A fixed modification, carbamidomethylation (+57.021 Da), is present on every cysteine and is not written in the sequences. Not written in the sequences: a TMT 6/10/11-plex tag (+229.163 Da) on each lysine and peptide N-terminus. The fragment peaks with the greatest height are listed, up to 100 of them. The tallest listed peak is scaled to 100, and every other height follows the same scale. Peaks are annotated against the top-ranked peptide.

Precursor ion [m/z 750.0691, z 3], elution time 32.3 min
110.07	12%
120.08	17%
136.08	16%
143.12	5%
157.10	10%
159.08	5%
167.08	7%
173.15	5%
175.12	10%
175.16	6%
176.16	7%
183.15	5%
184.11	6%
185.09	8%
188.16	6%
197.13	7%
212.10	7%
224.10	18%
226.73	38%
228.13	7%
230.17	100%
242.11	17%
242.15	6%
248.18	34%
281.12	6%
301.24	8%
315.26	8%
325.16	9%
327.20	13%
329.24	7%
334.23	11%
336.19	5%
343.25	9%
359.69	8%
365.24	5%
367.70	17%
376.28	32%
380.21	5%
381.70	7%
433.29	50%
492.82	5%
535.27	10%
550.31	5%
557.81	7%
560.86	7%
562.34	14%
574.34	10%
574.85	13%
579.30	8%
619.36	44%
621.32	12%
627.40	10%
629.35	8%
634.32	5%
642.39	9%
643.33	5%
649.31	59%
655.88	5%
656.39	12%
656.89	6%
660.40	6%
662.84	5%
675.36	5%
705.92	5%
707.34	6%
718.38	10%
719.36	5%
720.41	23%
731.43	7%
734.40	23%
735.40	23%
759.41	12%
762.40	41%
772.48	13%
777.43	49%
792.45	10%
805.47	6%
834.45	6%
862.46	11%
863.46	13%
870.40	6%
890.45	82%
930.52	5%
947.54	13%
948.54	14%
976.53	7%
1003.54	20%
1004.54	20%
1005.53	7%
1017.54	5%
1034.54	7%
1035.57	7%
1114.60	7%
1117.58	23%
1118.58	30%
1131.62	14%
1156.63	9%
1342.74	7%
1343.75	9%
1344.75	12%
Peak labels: 376.28 [y1 +K]; 433.29 [y2 +G]; 562.34 [y3 +E]; 619.36 [y4 +G]; 720.41 [y5 +T]; 777.43 [y6 +G]; 947.54 [y8 +GL]; 1131.62 [y10 +PS]; 535.27 [b2 +SW(+31.99)]; 649.31 [b3 +N]; 762.40 [b4 +I]; 890.45 [b5 +Q]; 1003.54 [b6 +I]; 1117.58 [b7 +N]; 759.41 [y6-18]; 380.21 [y6-18^2+]; 1017.54 [y9-17]; 1114.60 [y10-17]; 621.32 [a3]; 734.40 [a4]; 862.46 [a5]; 224.10 [internal-PSG-18]; 228.13 [internal-GLG]; 242.11 [internal-PSG]; 230.17 [tag ion]; 948.54 [y8 isotope]; 1004.54 [b6 isotope]; 1118.58 [b7 isotope]
Shortlist: {"SW(+31.99)NIQINPSGLGTGEGK": "high"}
Modifications: dioxidation on W2; Chemical formula: C92[13C]8H160N24[15N]2O32; Calculated monoisotopic mass: 2247.1901 Da; Error: -2.1 ppm; Explained intensity: 54%; Bond coverage: 13 of 16; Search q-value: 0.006; Organism: Arabidopsis thaliana

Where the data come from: Sample from Arabidopsis thaliana. Proteins were cut into peptides with trypsin. Mass spectrometer Q Exactive, fragmentation HCD.